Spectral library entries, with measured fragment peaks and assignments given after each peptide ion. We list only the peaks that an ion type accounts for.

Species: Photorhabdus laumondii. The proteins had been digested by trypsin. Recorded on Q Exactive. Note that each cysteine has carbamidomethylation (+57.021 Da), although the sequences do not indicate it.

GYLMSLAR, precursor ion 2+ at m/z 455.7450
- 86.097[100] "imm L/I"
- 104.053[3] "imm M"
- 112.087[1] "imm R-NH3"
- 136.076[32] "imm Y"
- 158.093[3] "y1-NH3"
- 175.119[16] "y1"
- 185.129[1] "int(LA)"
- 193.097[98] "a2"
- 201.125[2] "int(SL)"
- 217.137[15] "int(LM-CO)"
- 219.080[1] "int(MS)"
- 221.092[49] "b2"
- 229.132[4] "y2-NH3"
- 245.132[5] "int(LM)"
- 246.157[4] "y2"
- 249.160[3] "int(YL-CO)"
- 272.161[2] "int(SLA)"
- 277.155[1] "int(YL)"
- 314.154[2] "int(LMS-H2O)"
- 332.164[3] "int(LMS)"
- 334.177[15] "b3"
- 336.696[2] "y6-H2O++"
- 342.214[2] "y3-NH3"
- 345.703[1] "y6++"
- 359.240[7] "y3"
- 429.247[2] "y4-NH3"
- 446.273[56] "y4"
- 446.739[4] "parent-H2O++"
- 559.305[3] "y5-H2O"
- 560.287[2] "y5-NH3"
- 577.314[79] "y5"
- 672.385[2] "y6-H2O"
- 673.375[2] "y6-NH3"
- 690.397[52] "y6"
Estimated confidence: confident

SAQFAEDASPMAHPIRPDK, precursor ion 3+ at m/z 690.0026
- 147.113[9] "y1"
- 159.077[52] "b2"
- 191.118[61] "int(FA-CO)"
- 200.103[15] "int(AQ)"
- 201.087[10] "int(AE)"
- 219.113[35] "int(FA)"
- 287.135[63] "b3"
- 316.113[13] "int(AED)"
- 347.173[7] "int(AQF)"
- 359.197[12] "y3"
- 406.208[7] "a4"
- 434.205[22] "b4"
- 515.296[9] "y4"
- 579.325[7] "int(PIRPD)"
- 581.315[64] "y10++"
- 624.830[32] "y11++"
- 660.349[41] "y12++"
- 709.343[7] "y13-NH3++"
- 717.862[60] "y13++"
- 725.431[100] "y6"
- 773.384[16] "y14-H2O++"
- 782.383[67] "y14++"
- 808.898[8] "y15-H2O++"
- 817.902[93] "y15++"
- 862.491[36] "y7"
- 891.436[81] "y16++"
- 933.529[16] "y8"
- 946.955[17] "y17-NH3++"
- 1161.627[45] "y10"
- 1248.663[11] "y11"
Estimated confidence: confident